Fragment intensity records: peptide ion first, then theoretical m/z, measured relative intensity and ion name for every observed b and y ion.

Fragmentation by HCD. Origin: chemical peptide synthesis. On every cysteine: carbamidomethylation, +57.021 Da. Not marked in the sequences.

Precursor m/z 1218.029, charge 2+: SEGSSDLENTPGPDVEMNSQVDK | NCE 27
147.113/4 [y1];
262.140/7 [y2];
361.208/6 [y3];
563.194/5 [b6];
576.299/7 [y5];
676.278/7 [b7];
690.342/5 [y6];
805.321/9 [b8];
821.382/8 [y7];
919.364/8 [b9];
950.425/8 [y8];
1020.412/27 [b10];
1049.493/7 [y9];
1261.573/8 [y11];
1318.594/10 [y12];
1415.647/100 [y13];
1516.695/10 [y14];
1630.738/8 [y15];
1759.780/4 [y16]

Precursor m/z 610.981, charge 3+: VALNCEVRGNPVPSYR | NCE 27
171.113/39 [b2];
175.119/2 [y1];
261.637/6 [y4^2];
284.197/7 [b3];
359.698/5 [y6^2];
398.240/4 [b4];
425.214/1 [y3];
500.256/2 [b9^2];
522.267/85 [y4];
523.281/28 [y9^2];
557.277/20 [b10^2];
558.270/3 [b5];
572.815/13 [y10^2];
605.803/6 [b11^2];
621.336/2 [y5];
637.336/16 [y11^2];
655.338/2 [b12^2];
717.351/47 [y12^2];
718.388/18 [y6];
774.373/100 [y13^2];
830.915/92 [y14^2];
866.433/44 [y15^2];
889.453/2 [y8];
1113.547/7 [b10]

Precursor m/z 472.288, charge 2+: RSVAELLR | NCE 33
175.119/100 [y1];
244.140/3 [b2];
288.203/5 [y2];
343.209/2 [b3];
401.287/25 [y3];
414.246/6 [b4];
530.330/4 [y4];
543.289/69 [b5];
601.367/17 [y5];
656.373/65 [b6];
700.435/27 [y6];
769.457/42 [b7];
787.467/58 [y7]